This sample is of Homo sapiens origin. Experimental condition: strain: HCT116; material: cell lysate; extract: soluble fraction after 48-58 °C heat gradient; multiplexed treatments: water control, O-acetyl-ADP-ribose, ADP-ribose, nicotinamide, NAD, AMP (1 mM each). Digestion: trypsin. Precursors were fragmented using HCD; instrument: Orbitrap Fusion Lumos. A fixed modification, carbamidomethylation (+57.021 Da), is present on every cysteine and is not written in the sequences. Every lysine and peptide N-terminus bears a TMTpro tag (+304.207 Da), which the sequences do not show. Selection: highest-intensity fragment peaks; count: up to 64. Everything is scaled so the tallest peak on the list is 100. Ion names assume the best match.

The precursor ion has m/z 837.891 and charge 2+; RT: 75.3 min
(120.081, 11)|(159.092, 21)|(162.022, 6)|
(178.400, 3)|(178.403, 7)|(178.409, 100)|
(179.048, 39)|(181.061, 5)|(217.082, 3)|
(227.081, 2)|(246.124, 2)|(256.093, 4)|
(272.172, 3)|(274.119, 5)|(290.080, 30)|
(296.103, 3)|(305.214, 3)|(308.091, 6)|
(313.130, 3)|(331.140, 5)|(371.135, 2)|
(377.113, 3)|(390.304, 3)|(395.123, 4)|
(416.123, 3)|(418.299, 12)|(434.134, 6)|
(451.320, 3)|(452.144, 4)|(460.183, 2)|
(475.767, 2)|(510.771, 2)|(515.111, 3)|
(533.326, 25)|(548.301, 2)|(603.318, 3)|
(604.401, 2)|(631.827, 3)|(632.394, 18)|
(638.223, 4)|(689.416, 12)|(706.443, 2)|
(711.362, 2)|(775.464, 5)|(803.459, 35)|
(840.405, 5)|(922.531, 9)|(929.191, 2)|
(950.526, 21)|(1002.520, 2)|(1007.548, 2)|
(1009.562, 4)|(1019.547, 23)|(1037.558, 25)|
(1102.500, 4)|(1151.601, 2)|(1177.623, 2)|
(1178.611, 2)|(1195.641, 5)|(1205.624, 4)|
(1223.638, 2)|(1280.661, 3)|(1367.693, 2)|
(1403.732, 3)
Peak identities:
120.081 → imm(F)
159.092 → imm(W)
179.048 → y1
217.082 → internal SE
246.124 → internal SW-CO
274.119 → internal SW
290.080 → y2-H2O
305.214 → cleaved tag
308.091 → y2
313.130 → internal SWG-H2O
331.140 → internal SWG
377.113 → y3-H2O
390.304 → a1
395.123 → y3
418.299 → b1
434.134 → y4-H2O
452.144 → y4
460.183 → internal WGSE
533.326 → b2
604.401 → a3
632.394 → b3
638.223 → y5
689.416 → b4
775.464 → a5
803.459 → b5
922.531 → a6
950.526 → b6
1009.562 → a7
1019.547 → b7-H2O
1037.558 → b7
1195.641 → a8
1205.624 → b8-H2O
1223.638 → b8
1280.661 → b9
1367.693 → b10
Suggested sequence: LDVGNFSWGSEC 0.99
Elemental formula: C67[13C]7H108N16[15N]2O24S | Monoisotopic mass: 1673.7680 Da | Intensity explained: 66% | Backbone bonds with an ion: 11 of 11 | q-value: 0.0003 | Species: Homo sapiens | Measured neutral mass: 1673.767 Da | Cleavage: one end was not made by the enzyme | Residues whose order the peaks leave open: none